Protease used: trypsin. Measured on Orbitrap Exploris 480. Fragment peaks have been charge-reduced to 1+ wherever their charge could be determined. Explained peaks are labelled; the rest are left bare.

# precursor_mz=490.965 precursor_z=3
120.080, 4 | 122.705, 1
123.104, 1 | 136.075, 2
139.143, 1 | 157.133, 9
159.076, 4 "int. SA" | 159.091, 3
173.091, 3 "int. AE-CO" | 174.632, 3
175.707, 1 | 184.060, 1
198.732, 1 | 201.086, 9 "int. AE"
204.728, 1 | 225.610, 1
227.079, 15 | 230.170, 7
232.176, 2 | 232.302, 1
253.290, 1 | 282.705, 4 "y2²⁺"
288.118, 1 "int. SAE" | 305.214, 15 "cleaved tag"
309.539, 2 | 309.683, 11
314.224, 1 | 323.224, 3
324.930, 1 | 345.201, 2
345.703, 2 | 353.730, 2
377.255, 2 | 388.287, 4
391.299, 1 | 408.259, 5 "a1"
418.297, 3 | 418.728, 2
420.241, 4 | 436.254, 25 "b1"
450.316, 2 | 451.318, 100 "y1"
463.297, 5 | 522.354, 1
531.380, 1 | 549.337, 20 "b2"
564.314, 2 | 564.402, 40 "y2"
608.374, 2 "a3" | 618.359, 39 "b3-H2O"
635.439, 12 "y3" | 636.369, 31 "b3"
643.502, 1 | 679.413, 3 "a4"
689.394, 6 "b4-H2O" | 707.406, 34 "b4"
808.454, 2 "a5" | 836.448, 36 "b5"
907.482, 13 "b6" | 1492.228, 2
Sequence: [+304.2071]-MLSAEALK[+304.2071] (very high)
Elemental formula: C53[13C]14H117N11[15N]4O18S
Monoisotopic mass: 1469.8773 Da
Matched intensity: 78%
Cleavages seen: 7 of 7
Neutral mass: 1469.873 Da